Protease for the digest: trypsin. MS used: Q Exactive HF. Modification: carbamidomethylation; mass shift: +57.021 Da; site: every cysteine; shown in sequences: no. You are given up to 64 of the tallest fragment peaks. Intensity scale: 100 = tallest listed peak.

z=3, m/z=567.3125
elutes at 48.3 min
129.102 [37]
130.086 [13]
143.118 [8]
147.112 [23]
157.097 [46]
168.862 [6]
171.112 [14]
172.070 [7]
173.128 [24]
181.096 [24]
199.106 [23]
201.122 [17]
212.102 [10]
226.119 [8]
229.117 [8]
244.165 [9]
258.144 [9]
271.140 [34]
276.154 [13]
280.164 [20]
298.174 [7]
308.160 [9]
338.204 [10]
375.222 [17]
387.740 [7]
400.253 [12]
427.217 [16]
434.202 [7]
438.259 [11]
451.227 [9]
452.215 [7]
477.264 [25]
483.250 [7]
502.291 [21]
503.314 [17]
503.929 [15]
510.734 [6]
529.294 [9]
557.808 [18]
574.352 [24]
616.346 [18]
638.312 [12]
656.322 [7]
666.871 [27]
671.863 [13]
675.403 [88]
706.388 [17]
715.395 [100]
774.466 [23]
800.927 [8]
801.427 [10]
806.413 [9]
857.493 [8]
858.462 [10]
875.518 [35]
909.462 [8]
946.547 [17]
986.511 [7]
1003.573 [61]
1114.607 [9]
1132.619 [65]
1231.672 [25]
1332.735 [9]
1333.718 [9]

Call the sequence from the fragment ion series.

The precursor's neutral mass is 1698.916 Da, given m/z 567.3125 and charge 3+.

The y ions, taken from the C-terminus, build up from water plus a proton (19.018):
y1 147.112: +128.094 = K
y2 276.154: +129.042 = E
y3 375.222: +99.068 = V
y4 503.314: +128.092 = K
y5 574.352: +71.038 = A
y6 675.403: +101.051 = T
y7 774.466: +99.063 = V
y8 875.518: +101.052 = T
y9 946.547: +71.029 = A
y10 1003.573: +57.026 = G
y11 1132.619: +129.046 = E
y12 1231.672: +99.053 = V
y13 1332.735: +101.063 = T
Taking the last y ion from MH+ leaves 367.19 = a gap, left open

The b-ion series, read from the N-terminus, with a start of 1.007 (one proton):
b? 157.097: +156.090 = tentatively R, or G + V, order unknown
b? 271.140: +114.043 = N

Between the cleavages of b 271.140 and y 1332.735, by the precursor mass: 97.06 = P

Combined: {156.090}NPTVEGATVTAKVEK. These steps give only the mass of each gap.

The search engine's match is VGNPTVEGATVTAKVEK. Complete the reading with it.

The gap of 156.090 is VG, calculated 156.090.
The whole peptide comes to 1698.915 Da, against 1698.916 measured.

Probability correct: 99%
Ion assignments: 715.395 [y14^2+]; 675.403 [y6]; 1132.619 [y11]; 1003.573 [y10]; 157.097 [b2]; 129.102 [a2]; 875.518 [y8]; 271.140 [b3]; 666.871 [y13^2+]; 477.264 [y14^3+]; 1231.672 [y12]; 574.352 [y5]; 173.128 [internal TV-28]; 181.096 [internal PT-18]; 199.106 [internal PT]; 774.466 [y7]; 147.112 [y1]; 502.291 [y10^2+]; 280.164 [internal PTV-18]; 616.346 [y12^2+]; 557.808 [y11-18^2+]; 706.388 [y14-18^2+]; 201.122 [internal TV]; 503.314 [y4]; 375.222 [y3]; 946.547 [y9]; 427.217 [internal PTVE]; 171.112 [internal PT-28]; 276.154 [y2]; 130.086 [y1-17]; 400.253 [internal VTAK]; 438.259 [y8^2+]; 338.204 [y6^2+]; 212.102 [internal NP]; 801.427 [y16^2+ isotope]; 451.227 [b5-18]; 1114.607 [y11-18]; 1332.735 [y13]; 258.144 [y2-18]; 229.117 [internal VE]; 857.493 [y8-18]; 800.927 [y16^2+]; 387.740 [y7^2+]; 172.070 [internal GN]; 452.215 [b5-17]; 298.174 [internal PTV]